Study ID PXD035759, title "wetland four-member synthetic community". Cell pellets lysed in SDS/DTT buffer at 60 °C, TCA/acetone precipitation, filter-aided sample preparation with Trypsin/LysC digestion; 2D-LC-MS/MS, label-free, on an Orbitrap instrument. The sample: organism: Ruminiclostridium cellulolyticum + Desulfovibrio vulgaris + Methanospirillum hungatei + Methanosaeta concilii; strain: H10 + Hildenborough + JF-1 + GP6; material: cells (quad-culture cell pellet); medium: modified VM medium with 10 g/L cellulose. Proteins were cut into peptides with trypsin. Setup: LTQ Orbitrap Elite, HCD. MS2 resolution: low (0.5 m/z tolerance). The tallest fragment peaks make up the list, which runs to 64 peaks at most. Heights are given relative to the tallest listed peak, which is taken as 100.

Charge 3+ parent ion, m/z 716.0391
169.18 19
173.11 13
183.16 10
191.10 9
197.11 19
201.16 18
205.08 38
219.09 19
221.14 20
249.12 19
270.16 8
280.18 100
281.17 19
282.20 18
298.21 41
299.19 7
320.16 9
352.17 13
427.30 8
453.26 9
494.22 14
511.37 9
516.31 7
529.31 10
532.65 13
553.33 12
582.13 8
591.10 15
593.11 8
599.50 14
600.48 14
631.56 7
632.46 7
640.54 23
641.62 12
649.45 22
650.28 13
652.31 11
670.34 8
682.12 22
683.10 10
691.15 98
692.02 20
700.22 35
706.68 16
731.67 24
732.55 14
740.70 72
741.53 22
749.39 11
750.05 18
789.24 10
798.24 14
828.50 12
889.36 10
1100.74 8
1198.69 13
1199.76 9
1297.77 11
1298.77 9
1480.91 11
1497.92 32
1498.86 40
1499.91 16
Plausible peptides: {"VTVGTANGKPGDTVTVPVTFAD": 0.99}
Modified residues: none
Chemical formula: C94H152N24O33
Share of listed intensity explained: 41%
Bonds covered: 10 of 21
Protein: Cellulosome anchoring protein cohesin region (Ccel_0728, B8I7V0)
Protein's organism: Ruminiclostridium cellulolyticum
Measured neutral mass: 2145.095 Da
Specificity: one end was not made by the enzyme
Order not shown by the fragments: V1-T2, V3-A6, N7-K9, P10-T13, T15-V16, A21-D22
Ions assigned:
169.18 19 ?
173.11 13 a2
183.16 10 b2-H2O
191.10 9 ?
197.11 19 ?
201.16 18 b2
205.08 38 y2
219.09 19 ?
221.14 20 ?
249.12 19 ?
270.16 8 ?
280.18 100 ?
281.17 19 ?
282.20 18 ?
298.21 41 ?
299.19 7 ?
320.16 9 ?
352.17 13 y3
427.30 8 ?
453.26 9 y4
494.22 14 ?
511.37 9 b6-H2O
516.31 7 y10-H2O++
529.31 10 b6
532.65 13 ?
553.33 12 ?
582.13 8 ?
591.10 15 ?
593.11 8 ?
599.50 14 ?
600.48 14 ?
631.56 7 y6-H2O
632.46 7 ?
640.54 23 b14-H2O++
641.62 12 ?
649.45 22 y6 or b14++
650.28 13 ?
652.31 11 ?
670.34 8 ?
682.12 22 ?
683.10 10 ?
691.15 98 b15-H2O++
692.02 20 ?
700.22 35 b15++ or b8
706.68 16 ?
731.67 24 ?
732.55 14 ?
740.70 72 b16-H2O++
741.53 22 ?
749.39 11 b16++
750.05 18 ?
789.24 10 ?
798.24 14 b17++
828.50 12 b9
889.36 10 ?
1100.74 8 ?
1198.69 13 b13
1199.76 9 b13 iso1
1297.77 11 b14
1298.77 9 b14 iso1
1480.91 11 ?
1497.92 32 b16
1498.86 40 ?
1499.91 16 ?